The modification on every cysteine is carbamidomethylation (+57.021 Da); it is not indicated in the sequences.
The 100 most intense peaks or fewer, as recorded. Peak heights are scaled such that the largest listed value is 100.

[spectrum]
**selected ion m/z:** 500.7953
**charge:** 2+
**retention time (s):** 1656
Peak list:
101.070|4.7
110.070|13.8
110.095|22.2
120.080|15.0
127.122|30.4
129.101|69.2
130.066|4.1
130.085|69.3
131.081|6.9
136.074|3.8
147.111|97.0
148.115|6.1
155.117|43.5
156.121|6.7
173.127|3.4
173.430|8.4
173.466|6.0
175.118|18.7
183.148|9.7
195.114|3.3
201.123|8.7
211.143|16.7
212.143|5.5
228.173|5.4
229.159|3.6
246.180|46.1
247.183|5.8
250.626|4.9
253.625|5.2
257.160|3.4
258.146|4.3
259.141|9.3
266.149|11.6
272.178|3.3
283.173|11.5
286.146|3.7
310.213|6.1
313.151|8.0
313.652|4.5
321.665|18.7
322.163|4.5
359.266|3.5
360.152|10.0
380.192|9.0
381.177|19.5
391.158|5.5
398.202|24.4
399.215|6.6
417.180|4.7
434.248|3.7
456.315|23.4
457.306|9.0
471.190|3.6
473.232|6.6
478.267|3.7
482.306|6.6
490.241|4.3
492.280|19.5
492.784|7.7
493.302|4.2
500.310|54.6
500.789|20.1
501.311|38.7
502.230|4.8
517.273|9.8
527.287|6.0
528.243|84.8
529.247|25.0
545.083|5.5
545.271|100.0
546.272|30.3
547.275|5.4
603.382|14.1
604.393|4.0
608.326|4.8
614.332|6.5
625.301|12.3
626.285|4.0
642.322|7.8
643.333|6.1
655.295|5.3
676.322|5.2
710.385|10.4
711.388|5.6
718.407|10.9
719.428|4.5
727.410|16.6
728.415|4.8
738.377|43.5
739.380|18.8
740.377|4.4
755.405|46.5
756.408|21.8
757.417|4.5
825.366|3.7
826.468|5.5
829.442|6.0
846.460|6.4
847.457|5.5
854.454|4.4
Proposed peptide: [Delta:H(2)C(2)]-KQDFPLVK
Assignment confidence: 0.90
Other contenders: none found
Mods: an acetaldehyde adduct on the N-terminus
Cleavages seen: 7 of 7
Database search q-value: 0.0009
Organism: Mus musculus
Ions assigned:
545.27  b4+
147.11  y1+
528.24  b4-NH3+
130.09  y1-NH3+
129.10  y1-H2O+
755.41  b6+
246.18  y2+
155.12  b1+
738.38  b6-NH3+
127.12  a1+
546.27  b4+ M+1
529.25  b4-NH3+ M+1
398.20  b3+
456.32  y4+
756.41  b6+ M+1
500.79  precursor++
381.18  b3-NH3+
492.28  precursor-NH3++
739.38  b6-NH3+ M+1
321.67  b5++
211.14  PL internal
727.41  a6+
120.08  imm F
603.38  y5+
625.30  b5-NH3+
266.15  b2-NH3+
283.17  b2+
718.41  y6+
360.15  DFP internal
517.27  a4+
183.15  PL-CO internal
380.19  b3-H2O+
313.15  b5-NH3++
642.32  b5+
492.78  precursor-NH3++ M+1
156.12  b1+ M+1
846.46  y7+
148.12  y1+ M+1
310.21  PLV internal
829.44  y7-NH3+
247.18  y2+ M+1
391.16  QDF internal
847.46  y7+ M+1
547.28  b4+ M+2
728.42  a6+ M+1
101.07  imm Q
757.42  b6+ M+2
313.65  b5-NH3++ M+1
359.27  y3+

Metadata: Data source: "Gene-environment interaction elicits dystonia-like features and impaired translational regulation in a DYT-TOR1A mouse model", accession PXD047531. Sample from Mus musculus. Sample details: material: cerebral cortex; treatment: naive (no nerve injury); fraction: 5. Protein digestion was performed with trypsin. Setup: Orbitrap Fusion, HCD.